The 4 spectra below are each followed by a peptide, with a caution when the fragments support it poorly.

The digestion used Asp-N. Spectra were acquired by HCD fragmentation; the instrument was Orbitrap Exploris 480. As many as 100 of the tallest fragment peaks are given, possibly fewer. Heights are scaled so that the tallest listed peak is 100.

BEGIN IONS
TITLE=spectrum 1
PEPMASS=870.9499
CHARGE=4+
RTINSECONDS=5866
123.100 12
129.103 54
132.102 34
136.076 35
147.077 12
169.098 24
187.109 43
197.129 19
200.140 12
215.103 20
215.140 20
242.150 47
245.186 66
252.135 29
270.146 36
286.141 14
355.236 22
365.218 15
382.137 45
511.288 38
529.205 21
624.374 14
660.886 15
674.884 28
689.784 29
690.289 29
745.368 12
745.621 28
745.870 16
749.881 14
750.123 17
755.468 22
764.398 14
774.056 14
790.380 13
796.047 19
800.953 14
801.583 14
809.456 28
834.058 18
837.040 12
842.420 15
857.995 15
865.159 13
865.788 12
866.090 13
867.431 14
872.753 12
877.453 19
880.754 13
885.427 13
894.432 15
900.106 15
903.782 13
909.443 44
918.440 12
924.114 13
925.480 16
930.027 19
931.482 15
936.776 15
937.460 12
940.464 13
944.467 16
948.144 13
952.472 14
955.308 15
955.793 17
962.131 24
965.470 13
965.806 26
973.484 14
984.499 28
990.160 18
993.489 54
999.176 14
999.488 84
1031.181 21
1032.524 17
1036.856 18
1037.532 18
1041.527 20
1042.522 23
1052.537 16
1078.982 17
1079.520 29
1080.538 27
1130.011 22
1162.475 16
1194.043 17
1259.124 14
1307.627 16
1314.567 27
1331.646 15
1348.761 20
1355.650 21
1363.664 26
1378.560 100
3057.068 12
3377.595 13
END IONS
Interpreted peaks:
y1 +I	132.102
y2 +L	245.186
y7	755.468
b3 +DEH	382.137
b4 +F	529.205
b10	1162.475
b12 +TD	1378.560
b12++	689.784
b19++	1078.982
b21+++ +TK	796.047
b22+++ +N	834.058
b24++ +LL	1363.664
b24+++	909.443
b26+++ +PA	965.470
b28+++ +TL	1036.856
y3-H2O	355.236
b12-CH4SO	1314.567
int(PAT-H2O)	252.135
int(PAT)	270.146
int(PATLQ)	511.288
int(PATLQL)	624.374
b12++ 13C	690.289
b26+++ 13C	965.806
Candidates, best first:
#1 DEHFSKM(ox)AAETDPHKSSEITKNLLPATLQLI - fairly high
Monoisotopic mass: 3479.7606 Da
Error: +2.8 ppm
Order not shown by the fragments: D1-H3, S5-E10, T11-D12, P13-I19, T20-K21, P25-A26, T27-L28

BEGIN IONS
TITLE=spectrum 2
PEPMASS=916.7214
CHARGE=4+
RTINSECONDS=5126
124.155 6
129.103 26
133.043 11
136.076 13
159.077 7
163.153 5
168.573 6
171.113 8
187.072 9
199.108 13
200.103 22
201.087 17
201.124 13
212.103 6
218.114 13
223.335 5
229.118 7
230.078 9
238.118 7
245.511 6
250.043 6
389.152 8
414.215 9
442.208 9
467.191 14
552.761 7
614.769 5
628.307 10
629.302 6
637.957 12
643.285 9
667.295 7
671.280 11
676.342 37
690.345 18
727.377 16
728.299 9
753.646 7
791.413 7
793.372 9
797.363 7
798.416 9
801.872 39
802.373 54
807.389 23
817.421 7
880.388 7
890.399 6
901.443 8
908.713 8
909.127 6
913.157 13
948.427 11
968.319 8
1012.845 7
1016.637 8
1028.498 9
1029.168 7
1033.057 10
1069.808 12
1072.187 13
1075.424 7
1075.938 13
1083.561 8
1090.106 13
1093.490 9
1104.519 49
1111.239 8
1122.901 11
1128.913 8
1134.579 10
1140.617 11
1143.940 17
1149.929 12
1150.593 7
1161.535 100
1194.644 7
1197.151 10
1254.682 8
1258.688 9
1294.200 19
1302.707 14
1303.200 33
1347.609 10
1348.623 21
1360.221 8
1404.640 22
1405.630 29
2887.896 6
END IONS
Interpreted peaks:
y22++	1254.682
y23++ +P	1303.200
y24++ +N	1360.221
b2 +DA	187.072
b6	628.307
b7 +V	727.377
b8 +A	798.416
b12++	629.302
b30+++	1111.239
y23-H2O++	1294.200
a2	159.077
Candidates, best first:
#1 DAAKNQVAM(ox)NPTNTVFDAKRLIGRRFDDAVVQS - fairly high
Monoisotopic mass: 3662.8587 Da
Error: -0.6 ppm
Order not shown by the fragments: D1-A2, A3-Q6, N13-V30, V31-S33

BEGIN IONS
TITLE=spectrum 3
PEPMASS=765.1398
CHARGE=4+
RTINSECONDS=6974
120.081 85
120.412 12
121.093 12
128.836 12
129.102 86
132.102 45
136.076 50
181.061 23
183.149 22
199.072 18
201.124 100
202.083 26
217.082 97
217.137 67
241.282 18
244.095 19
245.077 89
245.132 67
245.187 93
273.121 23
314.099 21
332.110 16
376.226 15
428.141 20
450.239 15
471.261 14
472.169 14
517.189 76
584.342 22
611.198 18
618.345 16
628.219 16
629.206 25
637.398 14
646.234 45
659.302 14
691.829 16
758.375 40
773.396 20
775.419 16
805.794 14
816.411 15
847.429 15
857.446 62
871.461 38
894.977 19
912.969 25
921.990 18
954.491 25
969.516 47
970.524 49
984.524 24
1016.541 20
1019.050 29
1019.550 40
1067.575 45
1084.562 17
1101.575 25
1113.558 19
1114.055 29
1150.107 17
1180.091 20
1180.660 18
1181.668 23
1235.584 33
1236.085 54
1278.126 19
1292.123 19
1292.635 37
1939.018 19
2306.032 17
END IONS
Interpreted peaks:
y1 +L	132.102
y2 +L	245.187
y3 +M	376.226
y20++	1101.575
y24+++	871.461
b2 +DE	245.077
b3 +S	332.110
b5 +NA	517.189
b6 +E	646.234
b21++	1114.055
b23++ +DQ	1235.584
b24++ +L	1292.123
b3-H2O	314.099
b4-H2O	428.141
b6-H2O	628.219
b6-NH3	629.206
a2	217.082
int(SNA)	273.121
b23++ 13C	1236.085
b24++ 13C	1292.635
Candidates, best first:
#1 DESNAEPLSEDKGNLLLTGDKDQLVMLL - fairly high
Monoisotopic mass: 3056.5224 Da
Error: +2.5 ppm
Order not shown by the fragments: D1-E2, P7-L8, S9-K21, D22-Q23

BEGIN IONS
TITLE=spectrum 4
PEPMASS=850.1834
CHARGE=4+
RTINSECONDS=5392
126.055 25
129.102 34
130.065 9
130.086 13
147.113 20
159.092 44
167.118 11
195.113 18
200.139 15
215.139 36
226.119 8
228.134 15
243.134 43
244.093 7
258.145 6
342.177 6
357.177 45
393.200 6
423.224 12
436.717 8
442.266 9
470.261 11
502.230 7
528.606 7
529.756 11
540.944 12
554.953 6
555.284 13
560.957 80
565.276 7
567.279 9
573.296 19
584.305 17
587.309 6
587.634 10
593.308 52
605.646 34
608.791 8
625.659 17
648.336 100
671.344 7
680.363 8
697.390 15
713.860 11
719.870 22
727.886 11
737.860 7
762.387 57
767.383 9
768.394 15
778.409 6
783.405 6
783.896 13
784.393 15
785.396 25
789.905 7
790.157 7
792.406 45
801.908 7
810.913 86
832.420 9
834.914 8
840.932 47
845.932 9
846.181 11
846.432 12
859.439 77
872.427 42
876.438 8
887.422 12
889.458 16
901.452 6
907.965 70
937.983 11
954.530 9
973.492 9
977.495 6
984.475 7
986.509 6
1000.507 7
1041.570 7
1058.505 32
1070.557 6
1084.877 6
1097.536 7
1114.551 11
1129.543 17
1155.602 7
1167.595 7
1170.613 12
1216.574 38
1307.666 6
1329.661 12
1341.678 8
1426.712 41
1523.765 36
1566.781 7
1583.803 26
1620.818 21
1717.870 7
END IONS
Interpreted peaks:
y7	859.439
y16++	907.965
b6	671.344
b7++ +N	393.200
b8 +S	872.427
b8++	436.717
b9 +K(gg)	1114.551
b13	1583.803
b13++	792.406
b13+++	528.606
y2-H2O	243.134
y9-NH3	1000.507
y13-NH3	1426.712
b7-H2O	767.383
b9-NH3	1097.536
b13-NH3	1566.781
b13-H2O++	783.405
b13-NH3++	783.896
precursor-NH3++++	845.932
int(LQD)	357.177
int(LLQD)	470.261
b13-NH3++ 13C	784.393
precursor-NH3++++ 13C	846.181
precursor-NH3++++ 13C2	846.432
Candidates, best first:
#1 DALKDQNSK(gg)LLQDKNEQAVQSAQTIQQLE - low
#2 DALK(gg)DQNSKLLQDKNEQAVQSAQTIQQLE - very low